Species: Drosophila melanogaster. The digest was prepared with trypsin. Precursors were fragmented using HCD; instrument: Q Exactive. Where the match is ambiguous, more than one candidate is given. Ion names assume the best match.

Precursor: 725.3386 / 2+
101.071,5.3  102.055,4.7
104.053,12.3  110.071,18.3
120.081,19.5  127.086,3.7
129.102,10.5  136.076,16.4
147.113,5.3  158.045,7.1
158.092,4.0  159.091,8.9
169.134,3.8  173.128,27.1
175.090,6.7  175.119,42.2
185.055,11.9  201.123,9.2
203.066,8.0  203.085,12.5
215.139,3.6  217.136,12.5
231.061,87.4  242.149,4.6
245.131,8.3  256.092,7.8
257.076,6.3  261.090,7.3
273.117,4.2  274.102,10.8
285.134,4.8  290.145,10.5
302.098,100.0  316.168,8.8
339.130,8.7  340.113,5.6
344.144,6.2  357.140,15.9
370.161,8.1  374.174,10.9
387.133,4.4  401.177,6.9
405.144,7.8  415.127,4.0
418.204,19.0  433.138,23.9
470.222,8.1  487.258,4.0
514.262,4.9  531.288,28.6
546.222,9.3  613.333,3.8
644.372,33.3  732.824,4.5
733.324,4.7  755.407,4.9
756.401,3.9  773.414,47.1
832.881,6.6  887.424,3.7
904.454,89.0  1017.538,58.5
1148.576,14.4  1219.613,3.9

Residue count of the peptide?
12 amino acid residues.

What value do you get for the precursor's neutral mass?
1448.663 Da. Working: subtract the proton mass 1.00728 from the m/z, then multiply by 2.

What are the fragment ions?
175.119 = y1; 290.145 = y2; 418.204 = y3; 531.288 = y4; 644.372 = y5; 773.414 = y6; 904.454 = y7; 1017.538 = y8; 1148.576 = y9; 1219.613 = y10; 231.061 = b2; 302.098 = b3; 433.138 = b4; 546.222 = b5; 158.092 = y1-NH3; 273.117 = y2-NH3; 401.177 = y3-NH3; 514.262 = y4-NH3; 755.407 = y6-H2O; 887.424 = y7-NH3; 415.127 = b4-H2O; 203.066 = a2; 274.102 = a3; 405.144 = a4; 175.090 = internal-AM-CO; 203.085 = internal-AM; 217.136 = internal-ML-CO; 242.149 = internal-LQ; 245.131 = internal-ML; 261.090 = internal-ME; 316.168 = internal-AML; 374.174 = internal-LME; 487.258 = internal-LMEI; 101.071 = imm(Q); 102.055 = imm(E); 104.053 = imm(M)

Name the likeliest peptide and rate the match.
1) N(+0.98)DAMLMEILQDR - confident, 98%

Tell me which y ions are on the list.
y1, y2, y3, y4, y5, y6, y7, y8, y9 and y10.